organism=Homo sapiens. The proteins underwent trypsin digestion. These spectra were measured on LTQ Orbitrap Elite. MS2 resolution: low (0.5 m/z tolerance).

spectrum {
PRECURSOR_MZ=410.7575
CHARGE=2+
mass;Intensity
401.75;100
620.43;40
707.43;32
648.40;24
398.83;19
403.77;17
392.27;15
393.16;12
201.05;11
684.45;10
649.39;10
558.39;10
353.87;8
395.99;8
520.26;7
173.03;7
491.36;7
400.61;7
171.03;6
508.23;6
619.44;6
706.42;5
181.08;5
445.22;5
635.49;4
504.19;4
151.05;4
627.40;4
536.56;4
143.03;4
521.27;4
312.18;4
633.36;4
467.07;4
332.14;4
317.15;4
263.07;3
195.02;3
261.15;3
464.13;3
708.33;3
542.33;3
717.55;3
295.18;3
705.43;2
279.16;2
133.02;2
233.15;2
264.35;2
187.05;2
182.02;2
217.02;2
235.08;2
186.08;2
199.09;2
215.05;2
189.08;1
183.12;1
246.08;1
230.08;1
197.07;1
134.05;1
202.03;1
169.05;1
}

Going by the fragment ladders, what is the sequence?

Given a precursor m/z of 410.7575 and a charge of 2+, the neutral mass equals 819.500 Da.

y ladder as read from the C-terminus, with water plus a proton (19.018) as the base:
y? 151.05: +132.03 = a gap, left open
y? 279.16: +128.11 = K/Q
y? 392.27: +113.11 = L/I
y? 491.36: +99.09 = V
y? 620.43: +129.07 = E
y? 707.43: +87.00 = S
Spacing between the final y ion and MH+: 113.08 = L/I

b series, reading in from the N-terminus, initial value a proton (1.007):
b2 201.05: +200.04 = possibly A + E, or C + P, or L/I + S, or T + V
b? 542.33: +341.28 = a gap, left open
The whole peptide (MH+ - H2O) lies 260.17 above the last b ion, matching possibly E + M, or F + L/I, or L/I + M(+15.99), or P + Y

Putting the steps together: LSEVL(K/Q)<gap 132.03>. This is not a full sequence. Read L as L or I.

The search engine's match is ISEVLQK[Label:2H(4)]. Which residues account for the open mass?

132.03 Da is K[Label:2H(4)], whose residues add up to 132.120.
Total: 819.500 Da calculated, 819.500 Da from the precursor.

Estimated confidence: 0.99
Fragment matches:
y1: 151.05
a2: 173.03
b2: 201.05
y2-H2O: 261.15
y2: 279.16
b3-H2O: 312.18
y3: 392.27
prec-H2O++: 401.75
y4: 491.36
b5: 542.33
y5: 620.43
y6: 707.43
y6 M+1: 708.33